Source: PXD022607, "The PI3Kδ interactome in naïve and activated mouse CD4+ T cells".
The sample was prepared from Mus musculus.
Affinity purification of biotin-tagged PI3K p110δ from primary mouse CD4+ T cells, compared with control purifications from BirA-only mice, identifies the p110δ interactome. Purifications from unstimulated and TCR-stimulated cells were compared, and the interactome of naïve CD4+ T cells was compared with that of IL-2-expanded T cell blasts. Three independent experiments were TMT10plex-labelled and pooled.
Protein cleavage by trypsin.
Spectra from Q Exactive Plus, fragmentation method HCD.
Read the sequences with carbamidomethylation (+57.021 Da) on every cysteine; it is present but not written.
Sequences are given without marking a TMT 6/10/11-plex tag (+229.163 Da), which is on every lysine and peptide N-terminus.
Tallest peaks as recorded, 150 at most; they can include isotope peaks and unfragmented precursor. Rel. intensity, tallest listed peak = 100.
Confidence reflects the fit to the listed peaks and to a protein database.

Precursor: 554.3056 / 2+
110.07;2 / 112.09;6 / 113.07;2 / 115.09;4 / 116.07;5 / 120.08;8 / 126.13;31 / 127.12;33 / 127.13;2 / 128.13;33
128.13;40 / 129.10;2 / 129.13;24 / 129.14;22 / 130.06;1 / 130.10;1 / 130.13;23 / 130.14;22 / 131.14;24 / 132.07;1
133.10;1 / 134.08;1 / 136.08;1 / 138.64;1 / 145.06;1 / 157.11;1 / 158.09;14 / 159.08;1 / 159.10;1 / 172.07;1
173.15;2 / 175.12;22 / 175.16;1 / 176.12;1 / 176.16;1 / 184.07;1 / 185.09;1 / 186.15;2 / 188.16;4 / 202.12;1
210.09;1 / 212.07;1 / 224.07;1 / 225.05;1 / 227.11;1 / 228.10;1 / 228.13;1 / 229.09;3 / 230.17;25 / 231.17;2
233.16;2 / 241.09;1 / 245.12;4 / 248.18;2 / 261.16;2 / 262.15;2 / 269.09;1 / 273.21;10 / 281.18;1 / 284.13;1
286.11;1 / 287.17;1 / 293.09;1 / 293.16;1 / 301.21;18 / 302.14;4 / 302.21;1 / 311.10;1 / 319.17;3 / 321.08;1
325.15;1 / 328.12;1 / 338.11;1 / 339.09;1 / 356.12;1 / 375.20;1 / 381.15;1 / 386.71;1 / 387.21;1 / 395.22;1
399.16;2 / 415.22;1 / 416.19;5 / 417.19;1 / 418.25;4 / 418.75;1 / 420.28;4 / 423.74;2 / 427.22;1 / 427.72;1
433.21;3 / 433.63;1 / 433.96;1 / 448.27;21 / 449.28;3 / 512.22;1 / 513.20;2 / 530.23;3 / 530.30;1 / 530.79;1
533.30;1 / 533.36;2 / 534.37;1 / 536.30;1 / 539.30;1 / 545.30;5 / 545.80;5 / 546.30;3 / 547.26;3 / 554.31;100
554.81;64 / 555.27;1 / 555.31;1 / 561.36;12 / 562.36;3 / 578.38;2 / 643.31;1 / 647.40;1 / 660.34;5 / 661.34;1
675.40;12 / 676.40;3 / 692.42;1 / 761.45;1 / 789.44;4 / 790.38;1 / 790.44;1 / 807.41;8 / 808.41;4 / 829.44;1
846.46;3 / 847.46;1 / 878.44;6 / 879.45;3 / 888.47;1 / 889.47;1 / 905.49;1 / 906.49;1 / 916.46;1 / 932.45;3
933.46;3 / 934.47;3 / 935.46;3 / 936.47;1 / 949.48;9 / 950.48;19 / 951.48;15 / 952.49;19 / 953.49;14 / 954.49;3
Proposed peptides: {"AFLNNGSR": 0.99}
Chemical formula: C45[13C]4H79N14[15N]O14; Monoisotopic mass: 1106.6035 Da; Precursor mass error: -6.2 ppm; Explained intensity: 78%; Protein match: Serine/threonine-protein phosphatase 4 regulatory subunit 3A (Ppp4r3a, Q6P2K6); Organism: Mus musculus; Precursor neutral mass: 1106.597 Da; Residues the ladder does not order: none
Peak assignments:
ion	m/z
p^2	554.31
p^2+i	554.81
reporter	128.13
reporter	127.12
reporter	128.13
reporter	126.13
intact tag	230.17
reporter	129.13
reporter	131.14
reporter	130.13
y_1	175.12
reporter	130.14
reporter	129.14
b_2	448.27
b_1	301.21
y_1-17	158.09
b_4	675.40
b_3	561.36
a_1	273.21
imm F	120.08
y_7	807.41
imm R-17	112.09
p-17^2	545.80
y_6	660.34
p-18^2	545.30
y_4-17	416.19
a_2	420.28
y_7+i	808.41
y_2-17	245.12
y_3-17	302.14
b_5	789.44
y_5-17	530.23
y_5	547.26
b_2+i	449.28
b_4+i	676.40
p-17^2+i	546.30
y_4	433.21
y_3	319.17
b_6	846.46
b_3+i	562.36
int(NN)	229.09
a_3	533.36
int(FL-28)	233.16
y_2	262.15
int(FL)	261.16
intact tag+i	231.17
reporter	127.13
a_5	761.45
b_1+i	302.21
int(LN)	228.13
int(NNG)	286.11
b_5+i	790.44
y_7-17	790.38
int(NG)	172.07
b_6+i	847.46
y_1-18	157.11
y_6+i	661.34
a_4	647.40
p^2+2i	555.31
y_6-17	643.31
int(FLN)	375.20
b_6-17	829.44
y_1-17+i	159.10
int(GS)	145.06
a_3+i	534.37
y_4-17+i	417.19
y_1+i	176.12